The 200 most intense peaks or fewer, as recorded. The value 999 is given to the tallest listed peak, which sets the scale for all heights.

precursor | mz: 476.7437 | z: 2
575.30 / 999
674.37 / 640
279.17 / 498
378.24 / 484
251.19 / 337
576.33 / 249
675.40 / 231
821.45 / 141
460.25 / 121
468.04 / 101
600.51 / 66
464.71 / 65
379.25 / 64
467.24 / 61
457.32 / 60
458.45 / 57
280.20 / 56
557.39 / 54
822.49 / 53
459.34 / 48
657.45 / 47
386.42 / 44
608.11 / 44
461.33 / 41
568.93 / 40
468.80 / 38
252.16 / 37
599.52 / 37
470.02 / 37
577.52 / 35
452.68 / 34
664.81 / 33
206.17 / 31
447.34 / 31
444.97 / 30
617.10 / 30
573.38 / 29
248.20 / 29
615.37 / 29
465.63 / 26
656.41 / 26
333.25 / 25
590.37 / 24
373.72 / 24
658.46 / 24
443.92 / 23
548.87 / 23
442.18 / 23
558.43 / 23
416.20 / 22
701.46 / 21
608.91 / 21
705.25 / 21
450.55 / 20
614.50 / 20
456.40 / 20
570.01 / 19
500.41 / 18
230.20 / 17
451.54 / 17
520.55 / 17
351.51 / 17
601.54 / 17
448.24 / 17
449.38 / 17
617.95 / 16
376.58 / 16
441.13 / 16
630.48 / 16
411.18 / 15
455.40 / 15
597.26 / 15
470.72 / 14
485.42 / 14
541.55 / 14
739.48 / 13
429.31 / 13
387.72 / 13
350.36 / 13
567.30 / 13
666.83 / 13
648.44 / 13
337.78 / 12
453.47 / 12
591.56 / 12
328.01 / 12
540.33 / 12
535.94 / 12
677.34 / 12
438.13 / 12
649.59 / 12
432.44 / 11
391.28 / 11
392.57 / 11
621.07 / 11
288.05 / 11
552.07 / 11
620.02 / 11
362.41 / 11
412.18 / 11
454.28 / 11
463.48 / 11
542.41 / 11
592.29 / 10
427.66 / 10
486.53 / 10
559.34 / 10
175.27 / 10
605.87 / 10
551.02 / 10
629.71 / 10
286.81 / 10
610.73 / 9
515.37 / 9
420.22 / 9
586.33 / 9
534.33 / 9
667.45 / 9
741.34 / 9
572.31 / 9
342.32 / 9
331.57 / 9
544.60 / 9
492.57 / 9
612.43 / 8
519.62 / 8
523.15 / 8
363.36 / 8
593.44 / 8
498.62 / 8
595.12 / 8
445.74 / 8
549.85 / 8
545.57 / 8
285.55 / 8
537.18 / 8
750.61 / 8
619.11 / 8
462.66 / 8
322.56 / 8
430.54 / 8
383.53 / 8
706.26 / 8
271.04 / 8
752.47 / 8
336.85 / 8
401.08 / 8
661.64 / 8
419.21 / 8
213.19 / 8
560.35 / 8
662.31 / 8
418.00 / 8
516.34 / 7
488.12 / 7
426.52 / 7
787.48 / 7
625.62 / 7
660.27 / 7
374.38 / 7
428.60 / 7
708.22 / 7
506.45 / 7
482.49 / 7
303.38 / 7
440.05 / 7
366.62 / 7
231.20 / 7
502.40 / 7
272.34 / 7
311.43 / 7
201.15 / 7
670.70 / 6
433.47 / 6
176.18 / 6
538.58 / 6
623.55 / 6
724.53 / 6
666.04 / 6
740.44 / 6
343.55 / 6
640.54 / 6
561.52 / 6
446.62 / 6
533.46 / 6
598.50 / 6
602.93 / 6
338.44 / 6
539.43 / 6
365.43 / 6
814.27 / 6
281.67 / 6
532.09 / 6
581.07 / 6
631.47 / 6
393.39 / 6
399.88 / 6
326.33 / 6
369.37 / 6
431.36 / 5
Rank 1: MFVPTETK (almost certain)
Mods: none
Formula: C43H69N9O13S
Theoretical neutral mass: 951.4736 Da
Error: -0.7 ppm
Share of listed intensity explained: 61%
Cleavages seen: 5 of 7
Measured neutral mass: 951.473 Da
Annotated peaks: 248.20: y2+ | 251.19: a2+ | 279.17: b2+ | 378.24: b3+ | 379.25: b3+ isotope | 457.32: b4-H2O+ | 460.25: y4-H2O+ | 468.04: precursor-H2O++ | 557.39: y5-H2O+ | 558.43: y5-H2O+ isotope | 575.30: y5+ | 576.33: b5+ | 577.52: b5+ isotope | 656.41: y6-H2O+ | 674.37: y6+ | 675.40: y6+ isotope | 821.45: y7+ | 822.49: y7+ isotope

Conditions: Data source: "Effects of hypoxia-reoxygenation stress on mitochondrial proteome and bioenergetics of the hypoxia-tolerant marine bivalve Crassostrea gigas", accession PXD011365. Origin (species): Magallana gigas. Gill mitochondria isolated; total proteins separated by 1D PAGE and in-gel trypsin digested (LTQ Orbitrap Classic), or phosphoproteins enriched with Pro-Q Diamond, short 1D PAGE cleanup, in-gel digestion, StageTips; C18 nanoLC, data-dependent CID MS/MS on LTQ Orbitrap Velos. Sample conditions: material: gill mitochondria; extract: phosphoprotein-enriched mitochondrial proteins. Protease: trypsin. The fragment scans are low resolution (about ±0.5 m/z).